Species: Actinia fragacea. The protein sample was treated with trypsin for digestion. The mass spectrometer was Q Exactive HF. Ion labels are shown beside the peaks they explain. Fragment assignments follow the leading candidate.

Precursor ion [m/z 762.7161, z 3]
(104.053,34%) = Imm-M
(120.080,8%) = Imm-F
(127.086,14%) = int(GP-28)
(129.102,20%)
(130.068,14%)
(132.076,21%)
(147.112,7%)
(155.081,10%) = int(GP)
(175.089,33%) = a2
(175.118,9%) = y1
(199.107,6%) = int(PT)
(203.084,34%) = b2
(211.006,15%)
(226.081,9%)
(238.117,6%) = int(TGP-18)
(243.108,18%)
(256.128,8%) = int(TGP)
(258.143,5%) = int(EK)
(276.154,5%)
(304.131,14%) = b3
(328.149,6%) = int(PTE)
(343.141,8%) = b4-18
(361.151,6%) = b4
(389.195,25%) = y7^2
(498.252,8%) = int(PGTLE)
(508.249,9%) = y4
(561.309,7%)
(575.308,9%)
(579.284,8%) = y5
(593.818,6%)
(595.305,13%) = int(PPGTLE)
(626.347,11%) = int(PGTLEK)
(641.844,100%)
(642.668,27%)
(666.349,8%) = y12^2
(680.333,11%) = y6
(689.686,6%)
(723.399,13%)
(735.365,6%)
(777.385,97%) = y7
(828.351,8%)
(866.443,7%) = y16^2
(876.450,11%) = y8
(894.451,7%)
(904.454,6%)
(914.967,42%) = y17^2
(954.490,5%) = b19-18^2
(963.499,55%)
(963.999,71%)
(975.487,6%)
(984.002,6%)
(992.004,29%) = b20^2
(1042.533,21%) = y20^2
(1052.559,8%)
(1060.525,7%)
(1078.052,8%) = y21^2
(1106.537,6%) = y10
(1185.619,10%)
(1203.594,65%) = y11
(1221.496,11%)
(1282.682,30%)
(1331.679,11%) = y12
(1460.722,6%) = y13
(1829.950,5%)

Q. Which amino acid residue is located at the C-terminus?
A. It is arginine (R).

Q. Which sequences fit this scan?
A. MATGPPGTLEKPTEVPTAFGER, very strong, 99%